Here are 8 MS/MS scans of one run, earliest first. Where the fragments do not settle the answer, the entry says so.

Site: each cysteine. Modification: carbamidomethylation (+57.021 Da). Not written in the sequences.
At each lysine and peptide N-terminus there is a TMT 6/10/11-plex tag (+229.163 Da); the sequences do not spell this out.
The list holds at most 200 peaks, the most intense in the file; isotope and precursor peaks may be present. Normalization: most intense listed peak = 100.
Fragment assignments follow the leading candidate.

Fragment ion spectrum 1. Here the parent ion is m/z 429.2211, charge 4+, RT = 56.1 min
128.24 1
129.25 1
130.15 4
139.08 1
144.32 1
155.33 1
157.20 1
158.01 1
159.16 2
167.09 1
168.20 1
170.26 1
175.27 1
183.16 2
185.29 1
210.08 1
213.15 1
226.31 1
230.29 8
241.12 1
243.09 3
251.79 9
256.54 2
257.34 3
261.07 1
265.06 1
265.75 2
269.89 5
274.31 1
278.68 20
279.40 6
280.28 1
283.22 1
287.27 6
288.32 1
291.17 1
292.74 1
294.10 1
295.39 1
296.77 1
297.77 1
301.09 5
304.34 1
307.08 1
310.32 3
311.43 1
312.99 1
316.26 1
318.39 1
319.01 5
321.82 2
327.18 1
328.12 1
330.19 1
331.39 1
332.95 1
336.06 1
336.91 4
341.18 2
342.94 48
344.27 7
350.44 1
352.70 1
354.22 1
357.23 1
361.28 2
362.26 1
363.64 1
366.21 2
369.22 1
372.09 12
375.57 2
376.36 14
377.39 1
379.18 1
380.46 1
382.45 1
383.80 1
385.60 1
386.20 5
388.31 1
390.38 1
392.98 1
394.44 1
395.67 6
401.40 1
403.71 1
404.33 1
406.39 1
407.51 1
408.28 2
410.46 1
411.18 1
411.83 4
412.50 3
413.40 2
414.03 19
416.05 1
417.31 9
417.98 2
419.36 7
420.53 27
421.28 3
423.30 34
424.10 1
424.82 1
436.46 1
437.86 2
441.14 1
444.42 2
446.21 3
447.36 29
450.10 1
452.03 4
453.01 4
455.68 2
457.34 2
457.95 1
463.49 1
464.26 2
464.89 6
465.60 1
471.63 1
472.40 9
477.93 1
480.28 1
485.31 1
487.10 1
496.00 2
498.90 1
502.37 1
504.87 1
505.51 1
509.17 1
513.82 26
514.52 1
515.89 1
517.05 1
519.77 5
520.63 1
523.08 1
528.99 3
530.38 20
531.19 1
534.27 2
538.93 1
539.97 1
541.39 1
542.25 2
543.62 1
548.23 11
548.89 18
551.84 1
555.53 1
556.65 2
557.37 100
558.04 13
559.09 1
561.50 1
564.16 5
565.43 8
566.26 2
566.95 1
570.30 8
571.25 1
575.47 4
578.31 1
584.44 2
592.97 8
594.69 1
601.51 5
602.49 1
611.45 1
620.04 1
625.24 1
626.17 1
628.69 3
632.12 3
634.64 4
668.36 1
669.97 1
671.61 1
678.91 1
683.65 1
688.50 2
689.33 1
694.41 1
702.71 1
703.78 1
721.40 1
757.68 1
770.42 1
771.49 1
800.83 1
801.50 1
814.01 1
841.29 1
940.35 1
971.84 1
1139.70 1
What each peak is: y1 376.36; y2 447.36; y3 575.47; y8++ 557.37; y9++ 592.97; b1 344.27; b2 530.38; b3 601.51; b8++ 570.30; y8-H2O++ 548.23; y7++ or b7++ 513.82; y1 13C 377.39; b2 13C 531.19; b3 13C 602.49
Interpretation: NWASGQDLQAK with a calcium ion in place of two protons (+37.947 Da) (unlocalised) [90%]
Source protein: NADH dehydrogenase [ubiquinone] 1 alpha subcomplex subunit 7 (Ndufa7, Q9Z1P6)

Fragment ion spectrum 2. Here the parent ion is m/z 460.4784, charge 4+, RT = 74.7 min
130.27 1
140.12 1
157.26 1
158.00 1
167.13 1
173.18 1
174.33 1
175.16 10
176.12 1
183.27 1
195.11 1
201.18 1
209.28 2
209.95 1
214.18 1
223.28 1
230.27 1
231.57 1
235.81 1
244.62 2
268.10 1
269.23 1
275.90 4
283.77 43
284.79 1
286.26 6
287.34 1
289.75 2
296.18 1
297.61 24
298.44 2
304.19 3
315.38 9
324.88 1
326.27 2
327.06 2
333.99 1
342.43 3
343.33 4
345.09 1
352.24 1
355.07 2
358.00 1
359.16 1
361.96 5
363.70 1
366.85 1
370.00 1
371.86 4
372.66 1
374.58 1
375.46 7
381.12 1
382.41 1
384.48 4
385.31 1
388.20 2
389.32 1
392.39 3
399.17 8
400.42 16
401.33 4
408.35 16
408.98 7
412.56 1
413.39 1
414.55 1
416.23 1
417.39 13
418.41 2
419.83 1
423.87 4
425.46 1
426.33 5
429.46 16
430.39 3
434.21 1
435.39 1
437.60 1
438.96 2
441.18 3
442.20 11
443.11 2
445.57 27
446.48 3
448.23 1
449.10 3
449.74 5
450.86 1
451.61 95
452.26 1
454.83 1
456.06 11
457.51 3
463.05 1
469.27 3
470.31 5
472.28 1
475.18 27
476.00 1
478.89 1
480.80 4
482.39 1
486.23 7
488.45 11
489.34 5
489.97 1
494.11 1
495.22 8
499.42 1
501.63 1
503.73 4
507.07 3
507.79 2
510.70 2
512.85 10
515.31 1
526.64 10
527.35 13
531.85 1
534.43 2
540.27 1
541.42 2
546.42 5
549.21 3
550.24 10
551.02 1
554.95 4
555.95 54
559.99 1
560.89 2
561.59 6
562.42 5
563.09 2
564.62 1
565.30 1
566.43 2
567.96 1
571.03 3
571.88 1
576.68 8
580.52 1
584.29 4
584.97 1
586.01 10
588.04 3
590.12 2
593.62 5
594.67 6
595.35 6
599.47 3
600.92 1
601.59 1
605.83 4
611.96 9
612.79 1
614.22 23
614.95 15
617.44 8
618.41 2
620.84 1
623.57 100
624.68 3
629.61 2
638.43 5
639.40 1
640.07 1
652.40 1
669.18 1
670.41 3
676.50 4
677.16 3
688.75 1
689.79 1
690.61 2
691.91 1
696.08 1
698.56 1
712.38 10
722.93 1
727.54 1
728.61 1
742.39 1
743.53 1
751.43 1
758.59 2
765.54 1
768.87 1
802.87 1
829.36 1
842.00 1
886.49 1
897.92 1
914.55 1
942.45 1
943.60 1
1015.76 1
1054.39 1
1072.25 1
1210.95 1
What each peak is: y1 175.16; y2 304.19; y3 417.39; y4 488.45; y5 617.44; y11++ 623.57; b1 343.33; b2 400.42; b3 457.51; b7++ 445.57; b8++ 526.64; b9++ 576.68; b10++ 611.96; b11++ 676.50; y2-H2O 286.26; y5-H2O 599.47; y10-H2O++ 586.01; a1 315.38; a3 429.46; b2 13C 401.33; y3 13C 418.41; y5 13C 618.41
Interpretation: IGGHGAEYVAEALER with a calcium ion in place of two protons (+37.947 Da); the site is not settled [90%]
Source protein: Alpha-globin (Hbat1, A8DUV1)

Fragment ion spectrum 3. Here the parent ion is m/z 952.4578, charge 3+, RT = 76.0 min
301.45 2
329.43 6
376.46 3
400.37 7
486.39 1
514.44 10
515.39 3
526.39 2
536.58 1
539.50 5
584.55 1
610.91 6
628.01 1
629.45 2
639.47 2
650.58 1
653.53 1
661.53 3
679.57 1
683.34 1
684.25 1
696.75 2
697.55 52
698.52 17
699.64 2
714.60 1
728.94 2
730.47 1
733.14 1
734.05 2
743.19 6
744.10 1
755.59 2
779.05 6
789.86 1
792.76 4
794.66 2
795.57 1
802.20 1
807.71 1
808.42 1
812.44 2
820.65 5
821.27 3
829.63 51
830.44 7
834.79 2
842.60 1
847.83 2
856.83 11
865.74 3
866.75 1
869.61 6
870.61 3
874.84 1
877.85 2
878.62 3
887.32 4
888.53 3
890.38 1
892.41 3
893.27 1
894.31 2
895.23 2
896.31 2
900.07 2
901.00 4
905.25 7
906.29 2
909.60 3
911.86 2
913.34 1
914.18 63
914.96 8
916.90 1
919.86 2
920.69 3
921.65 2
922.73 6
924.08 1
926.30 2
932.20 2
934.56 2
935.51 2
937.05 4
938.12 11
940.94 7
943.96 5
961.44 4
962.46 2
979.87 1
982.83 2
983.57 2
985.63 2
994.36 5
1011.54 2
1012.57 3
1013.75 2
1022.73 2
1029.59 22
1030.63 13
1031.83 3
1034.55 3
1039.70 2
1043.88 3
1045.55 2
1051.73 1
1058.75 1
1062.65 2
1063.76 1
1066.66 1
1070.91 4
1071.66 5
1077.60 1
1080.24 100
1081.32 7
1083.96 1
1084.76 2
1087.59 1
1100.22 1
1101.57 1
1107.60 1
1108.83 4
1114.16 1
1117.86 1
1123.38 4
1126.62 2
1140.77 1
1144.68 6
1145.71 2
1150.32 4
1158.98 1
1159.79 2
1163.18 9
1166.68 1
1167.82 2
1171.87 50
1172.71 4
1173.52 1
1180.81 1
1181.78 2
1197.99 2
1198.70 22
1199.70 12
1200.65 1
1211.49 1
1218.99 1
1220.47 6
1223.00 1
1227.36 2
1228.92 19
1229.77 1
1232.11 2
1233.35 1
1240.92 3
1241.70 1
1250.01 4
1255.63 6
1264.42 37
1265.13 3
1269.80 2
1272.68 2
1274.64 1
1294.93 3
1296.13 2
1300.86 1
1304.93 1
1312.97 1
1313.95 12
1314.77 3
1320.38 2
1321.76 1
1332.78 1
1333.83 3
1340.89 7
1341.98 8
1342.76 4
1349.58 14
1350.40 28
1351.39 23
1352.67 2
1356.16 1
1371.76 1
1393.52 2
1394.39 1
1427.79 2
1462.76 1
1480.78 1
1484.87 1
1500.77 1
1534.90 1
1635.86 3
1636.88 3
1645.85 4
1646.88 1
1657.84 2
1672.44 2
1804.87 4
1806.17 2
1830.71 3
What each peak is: no assignments
Interpretation: not identified

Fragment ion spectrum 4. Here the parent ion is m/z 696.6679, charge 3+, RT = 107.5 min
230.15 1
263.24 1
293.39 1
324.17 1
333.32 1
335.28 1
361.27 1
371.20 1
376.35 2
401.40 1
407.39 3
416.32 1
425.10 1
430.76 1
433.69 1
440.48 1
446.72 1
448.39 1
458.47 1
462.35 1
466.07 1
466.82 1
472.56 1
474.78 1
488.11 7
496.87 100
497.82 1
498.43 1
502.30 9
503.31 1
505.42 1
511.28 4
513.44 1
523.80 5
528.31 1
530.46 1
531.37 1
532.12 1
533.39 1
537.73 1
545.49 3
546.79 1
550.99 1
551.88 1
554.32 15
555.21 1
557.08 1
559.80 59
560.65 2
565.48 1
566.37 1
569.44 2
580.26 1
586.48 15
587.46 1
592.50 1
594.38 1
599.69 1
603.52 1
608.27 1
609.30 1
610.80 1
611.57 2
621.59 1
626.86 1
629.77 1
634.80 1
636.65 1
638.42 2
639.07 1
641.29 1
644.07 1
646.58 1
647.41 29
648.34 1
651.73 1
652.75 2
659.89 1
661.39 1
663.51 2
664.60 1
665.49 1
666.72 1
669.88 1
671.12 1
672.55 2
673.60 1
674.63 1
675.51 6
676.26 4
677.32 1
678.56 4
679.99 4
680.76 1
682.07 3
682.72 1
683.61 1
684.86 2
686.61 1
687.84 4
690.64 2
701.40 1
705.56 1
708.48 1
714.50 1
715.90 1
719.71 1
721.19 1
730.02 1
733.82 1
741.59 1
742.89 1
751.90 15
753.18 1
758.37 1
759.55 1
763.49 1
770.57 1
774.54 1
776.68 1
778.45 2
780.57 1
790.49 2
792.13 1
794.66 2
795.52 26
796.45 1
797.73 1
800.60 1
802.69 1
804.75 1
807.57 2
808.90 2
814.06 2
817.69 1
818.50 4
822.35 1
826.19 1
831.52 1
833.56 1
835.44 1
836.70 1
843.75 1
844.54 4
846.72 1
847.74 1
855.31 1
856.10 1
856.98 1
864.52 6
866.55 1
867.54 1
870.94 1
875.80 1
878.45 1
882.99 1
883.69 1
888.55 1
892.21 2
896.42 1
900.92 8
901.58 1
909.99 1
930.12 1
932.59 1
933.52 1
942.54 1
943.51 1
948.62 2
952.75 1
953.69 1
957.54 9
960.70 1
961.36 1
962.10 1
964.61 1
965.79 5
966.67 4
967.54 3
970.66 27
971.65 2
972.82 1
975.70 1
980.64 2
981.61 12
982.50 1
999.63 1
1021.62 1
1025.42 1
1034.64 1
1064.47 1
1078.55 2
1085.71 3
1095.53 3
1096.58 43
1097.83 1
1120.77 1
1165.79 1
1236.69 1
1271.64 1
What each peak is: y5 586.48; y9++ 496.87; y10++ 554.32; y12++ 647.41; y15++ 814.06; y16++ 864.52; b5 795.52; b7 981.61; b8 1096.58; b12++ 751.90; b13++ 808.90; b14++ 844.54; b15++ 900.92; b16++ 957.54; y10-H2O++ 545.49; y5 13C 587.46; b5 13C 796.45; b7 13C 982.50
Interpretation: MTAFDADDPATDNALLR with a sodium ion in place of a proton (+21.982 Da); the site is not settled [90%]

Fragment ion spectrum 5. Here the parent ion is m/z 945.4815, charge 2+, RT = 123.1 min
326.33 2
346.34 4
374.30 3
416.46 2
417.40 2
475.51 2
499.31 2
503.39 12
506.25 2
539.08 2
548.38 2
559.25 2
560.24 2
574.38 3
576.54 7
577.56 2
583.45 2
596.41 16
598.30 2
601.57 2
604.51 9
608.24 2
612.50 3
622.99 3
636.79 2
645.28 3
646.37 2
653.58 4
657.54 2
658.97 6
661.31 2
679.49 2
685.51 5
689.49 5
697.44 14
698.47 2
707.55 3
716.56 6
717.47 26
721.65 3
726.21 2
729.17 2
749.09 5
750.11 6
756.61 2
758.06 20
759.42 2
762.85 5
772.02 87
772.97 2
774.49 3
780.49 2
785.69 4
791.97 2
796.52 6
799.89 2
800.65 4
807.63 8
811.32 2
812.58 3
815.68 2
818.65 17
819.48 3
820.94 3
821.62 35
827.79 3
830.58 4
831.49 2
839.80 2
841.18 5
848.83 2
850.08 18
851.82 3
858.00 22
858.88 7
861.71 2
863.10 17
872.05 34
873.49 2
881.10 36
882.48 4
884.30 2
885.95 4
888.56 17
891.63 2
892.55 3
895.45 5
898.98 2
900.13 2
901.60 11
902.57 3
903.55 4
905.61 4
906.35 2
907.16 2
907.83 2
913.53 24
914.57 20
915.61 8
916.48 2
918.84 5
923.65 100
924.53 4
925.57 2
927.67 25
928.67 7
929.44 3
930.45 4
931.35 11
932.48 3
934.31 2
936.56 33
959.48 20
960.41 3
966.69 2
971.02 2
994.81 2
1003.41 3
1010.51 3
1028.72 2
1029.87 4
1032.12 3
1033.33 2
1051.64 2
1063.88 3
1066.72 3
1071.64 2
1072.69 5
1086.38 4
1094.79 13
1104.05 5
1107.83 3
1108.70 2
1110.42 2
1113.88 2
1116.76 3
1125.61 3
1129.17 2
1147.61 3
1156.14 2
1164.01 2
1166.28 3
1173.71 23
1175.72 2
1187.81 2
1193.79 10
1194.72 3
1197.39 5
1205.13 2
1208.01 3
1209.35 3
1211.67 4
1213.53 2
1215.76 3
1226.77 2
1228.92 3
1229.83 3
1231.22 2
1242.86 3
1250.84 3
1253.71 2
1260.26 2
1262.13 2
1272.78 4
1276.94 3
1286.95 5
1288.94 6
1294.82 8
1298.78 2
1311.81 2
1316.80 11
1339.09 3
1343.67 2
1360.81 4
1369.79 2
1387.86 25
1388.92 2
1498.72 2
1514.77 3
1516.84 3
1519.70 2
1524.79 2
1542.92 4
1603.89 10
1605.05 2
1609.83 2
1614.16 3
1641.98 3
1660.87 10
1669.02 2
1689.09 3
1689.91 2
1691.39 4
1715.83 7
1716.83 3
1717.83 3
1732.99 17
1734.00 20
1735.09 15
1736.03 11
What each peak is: y4 499.31; y5 596.41; y6 697.44; y7 796.52; y8 959.48; y9 1072.69; y10 1173.71; y12 1387.86; y13 1516.84; y14 1603.89; b2 374.30; b3 503.39; b4 604.51; b5 717.47; b6 818.65; b8 1094.79; b9 1193.79; b10 1294.82; b12 1542.92; b13 1641.98; b6-H2O 800.65; a2 346.34; a4 576.54; a5 689.49; prec-H2O++ 936.56; y6 13C 698.47; b6 13C 819.48; y8 13C 960.41; b9 13C 1194.72; y12 13C 1388.92; y14 13C 1605.05
Interpretation: GSETLTLYVTPEVTE and a sodium ion in place of a proton (+21.982 Da), position not fixed by the fragments [90%]
Source protein: Serine protease HTRA2, mitochondrial (Htra2, Q9JIY5)

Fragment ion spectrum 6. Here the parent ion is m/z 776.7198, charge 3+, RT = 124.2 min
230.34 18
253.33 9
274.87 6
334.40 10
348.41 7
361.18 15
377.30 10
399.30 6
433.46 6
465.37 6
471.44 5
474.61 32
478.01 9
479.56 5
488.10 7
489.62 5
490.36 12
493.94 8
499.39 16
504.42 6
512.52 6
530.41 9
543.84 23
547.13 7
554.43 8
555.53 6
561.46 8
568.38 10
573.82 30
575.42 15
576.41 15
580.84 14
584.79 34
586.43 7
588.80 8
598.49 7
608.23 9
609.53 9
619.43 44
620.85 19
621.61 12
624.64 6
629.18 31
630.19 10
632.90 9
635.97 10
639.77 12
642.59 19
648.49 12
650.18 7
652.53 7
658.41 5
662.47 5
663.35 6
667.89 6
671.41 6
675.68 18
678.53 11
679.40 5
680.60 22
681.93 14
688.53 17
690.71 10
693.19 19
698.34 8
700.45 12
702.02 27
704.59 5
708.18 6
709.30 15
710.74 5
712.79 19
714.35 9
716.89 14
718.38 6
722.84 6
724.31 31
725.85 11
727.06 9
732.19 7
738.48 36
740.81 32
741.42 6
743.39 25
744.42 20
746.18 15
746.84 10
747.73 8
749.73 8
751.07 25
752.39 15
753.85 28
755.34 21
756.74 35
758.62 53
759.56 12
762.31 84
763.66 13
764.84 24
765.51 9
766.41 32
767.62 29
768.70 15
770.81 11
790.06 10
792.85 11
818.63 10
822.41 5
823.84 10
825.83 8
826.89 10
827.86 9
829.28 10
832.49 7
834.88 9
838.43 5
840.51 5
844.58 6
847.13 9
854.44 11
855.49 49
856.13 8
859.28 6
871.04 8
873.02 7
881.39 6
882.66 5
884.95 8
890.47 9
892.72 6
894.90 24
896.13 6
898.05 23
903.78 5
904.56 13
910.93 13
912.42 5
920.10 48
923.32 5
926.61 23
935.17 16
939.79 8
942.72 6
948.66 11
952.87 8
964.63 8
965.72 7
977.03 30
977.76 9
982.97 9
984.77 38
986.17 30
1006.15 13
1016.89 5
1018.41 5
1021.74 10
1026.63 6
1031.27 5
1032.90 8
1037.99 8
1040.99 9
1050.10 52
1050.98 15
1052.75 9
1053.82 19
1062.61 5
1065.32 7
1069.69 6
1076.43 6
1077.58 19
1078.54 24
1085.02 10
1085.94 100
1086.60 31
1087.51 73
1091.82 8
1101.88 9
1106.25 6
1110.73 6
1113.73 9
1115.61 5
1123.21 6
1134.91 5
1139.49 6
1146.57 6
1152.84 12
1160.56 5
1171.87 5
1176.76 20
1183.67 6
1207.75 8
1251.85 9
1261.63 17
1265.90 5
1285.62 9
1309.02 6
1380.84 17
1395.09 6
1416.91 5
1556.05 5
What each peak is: no assignments
Interpretation: unidentified

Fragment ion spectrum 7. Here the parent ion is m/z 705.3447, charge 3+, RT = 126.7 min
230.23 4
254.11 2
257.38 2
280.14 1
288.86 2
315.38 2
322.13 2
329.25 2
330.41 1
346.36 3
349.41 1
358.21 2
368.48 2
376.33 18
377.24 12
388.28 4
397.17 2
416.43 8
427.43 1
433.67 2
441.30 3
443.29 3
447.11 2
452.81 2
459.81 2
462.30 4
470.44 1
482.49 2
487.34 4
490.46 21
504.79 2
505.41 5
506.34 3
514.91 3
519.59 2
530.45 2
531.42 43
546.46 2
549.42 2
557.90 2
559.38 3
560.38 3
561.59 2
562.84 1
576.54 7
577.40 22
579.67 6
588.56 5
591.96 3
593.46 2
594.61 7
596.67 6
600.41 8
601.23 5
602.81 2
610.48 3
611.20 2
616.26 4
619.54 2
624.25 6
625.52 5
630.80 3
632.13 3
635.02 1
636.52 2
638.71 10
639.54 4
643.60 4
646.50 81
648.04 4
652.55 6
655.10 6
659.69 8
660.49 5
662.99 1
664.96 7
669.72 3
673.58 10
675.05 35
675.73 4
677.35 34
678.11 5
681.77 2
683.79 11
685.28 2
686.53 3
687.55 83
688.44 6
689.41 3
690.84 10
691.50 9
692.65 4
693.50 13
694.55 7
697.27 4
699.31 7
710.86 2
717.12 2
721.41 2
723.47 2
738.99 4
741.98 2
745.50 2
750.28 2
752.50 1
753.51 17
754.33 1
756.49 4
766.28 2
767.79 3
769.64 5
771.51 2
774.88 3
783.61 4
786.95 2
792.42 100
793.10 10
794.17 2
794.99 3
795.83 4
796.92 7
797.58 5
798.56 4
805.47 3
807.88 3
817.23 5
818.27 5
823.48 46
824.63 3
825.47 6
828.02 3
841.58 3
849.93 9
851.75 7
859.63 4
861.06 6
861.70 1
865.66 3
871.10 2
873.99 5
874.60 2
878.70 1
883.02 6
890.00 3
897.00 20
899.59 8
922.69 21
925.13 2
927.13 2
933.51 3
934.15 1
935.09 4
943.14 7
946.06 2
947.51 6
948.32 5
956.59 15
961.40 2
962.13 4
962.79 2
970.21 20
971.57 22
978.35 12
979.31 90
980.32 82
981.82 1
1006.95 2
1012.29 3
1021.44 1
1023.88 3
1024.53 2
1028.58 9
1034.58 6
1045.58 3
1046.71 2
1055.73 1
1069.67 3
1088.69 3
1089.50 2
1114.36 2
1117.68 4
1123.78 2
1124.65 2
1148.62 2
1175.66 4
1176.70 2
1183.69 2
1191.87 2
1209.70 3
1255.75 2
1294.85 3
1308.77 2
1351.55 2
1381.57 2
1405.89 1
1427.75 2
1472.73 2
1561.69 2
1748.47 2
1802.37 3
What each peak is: no assignments
Interpretation: no reliable match

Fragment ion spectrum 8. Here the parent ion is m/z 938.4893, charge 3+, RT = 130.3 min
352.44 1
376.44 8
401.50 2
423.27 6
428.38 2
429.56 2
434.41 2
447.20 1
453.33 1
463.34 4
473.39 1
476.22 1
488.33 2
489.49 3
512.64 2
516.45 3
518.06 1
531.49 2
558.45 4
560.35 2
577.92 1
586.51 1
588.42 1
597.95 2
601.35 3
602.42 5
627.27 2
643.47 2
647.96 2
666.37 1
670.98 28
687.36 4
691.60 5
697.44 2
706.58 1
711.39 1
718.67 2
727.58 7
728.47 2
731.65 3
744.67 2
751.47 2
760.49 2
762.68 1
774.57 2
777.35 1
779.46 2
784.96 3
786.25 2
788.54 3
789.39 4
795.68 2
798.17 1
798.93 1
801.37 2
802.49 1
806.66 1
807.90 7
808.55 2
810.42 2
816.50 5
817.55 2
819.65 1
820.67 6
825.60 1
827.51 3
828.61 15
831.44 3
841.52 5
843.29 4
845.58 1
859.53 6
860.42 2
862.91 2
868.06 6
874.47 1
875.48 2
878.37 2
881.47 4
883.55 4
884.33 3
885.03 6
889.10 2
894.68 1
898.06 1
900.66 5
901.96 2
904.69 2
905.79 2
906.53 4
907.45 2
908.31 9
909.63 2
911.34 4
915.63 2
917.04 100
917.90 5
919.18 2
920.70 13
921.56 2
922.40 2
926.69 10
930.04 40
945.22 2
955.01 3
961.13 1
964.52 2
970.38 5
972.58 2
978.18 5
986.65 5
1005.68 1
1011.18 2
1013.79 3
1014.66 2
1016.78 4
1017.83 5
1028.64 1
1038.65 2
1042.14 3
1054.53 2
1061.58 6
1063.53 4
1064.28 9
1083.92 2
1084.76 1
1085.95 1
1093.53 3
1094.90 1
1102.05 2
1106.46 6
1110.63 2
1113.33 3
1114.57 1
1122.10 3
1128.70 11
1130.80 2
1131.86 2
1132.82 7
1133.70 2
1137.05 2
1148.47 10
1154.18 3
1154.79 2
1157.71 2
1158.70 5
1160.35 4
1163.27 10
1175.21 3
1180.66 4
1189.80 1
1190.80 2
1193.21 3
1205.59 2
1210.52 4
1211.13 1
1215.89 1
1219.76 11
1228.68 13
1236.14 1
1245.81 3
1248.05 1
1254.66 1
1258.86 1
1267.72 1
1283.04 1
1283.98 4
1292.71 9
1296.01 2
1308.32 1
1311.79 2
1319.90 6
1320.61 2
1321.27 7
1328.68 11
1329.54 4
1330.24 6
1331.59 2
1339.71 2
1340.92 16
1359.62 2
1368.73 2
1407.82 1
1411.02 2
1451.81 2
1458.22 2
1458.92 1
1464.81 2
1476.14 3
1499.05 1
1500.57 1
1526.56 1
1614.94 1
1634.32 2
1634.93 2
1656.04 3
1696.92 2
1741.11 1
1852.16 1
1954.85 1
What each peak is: y1 376.44; y2 489.49; y3 602.42; y5 859.53; y11++ 751.47; y13++ 828.61; y15++ 926.69; y18++ 1064.28; y19++ 1128.70; y20++ 1193.21; y21++ 1228.68; b3 558.45; b4 687.36; b5 788.54; b9 1158.70; b20++ 1163.27; y5-H2O 841.52; b21++ or y21-H2O++ 1219.76; y5 13C 860.42
Interpretation: QAEETSSPVPGSFLSGEQELIK, carrying a sodium ion in place of a proton (+21.982 Da) at an undetermined site [90%]
Source protein: Cardiomyopathy-associated protein 5 (Cmya5, Q70KF4)

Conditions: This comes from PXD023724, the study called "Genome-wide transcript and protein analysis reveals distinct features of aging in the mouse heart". Sample species: Mus musculus. Experimental condition: strain: Diversity Outbred; material: heart; mixed in run: 10 mice of ages 6, 12 and 18 months, both sexes. Proteins were subjected to digestion with trypsin. Tandem mass spectra were obtained on Orbitrap Fusion by means of CID fragmentation. MS2 resolution: low (0.5 m/z tolerance).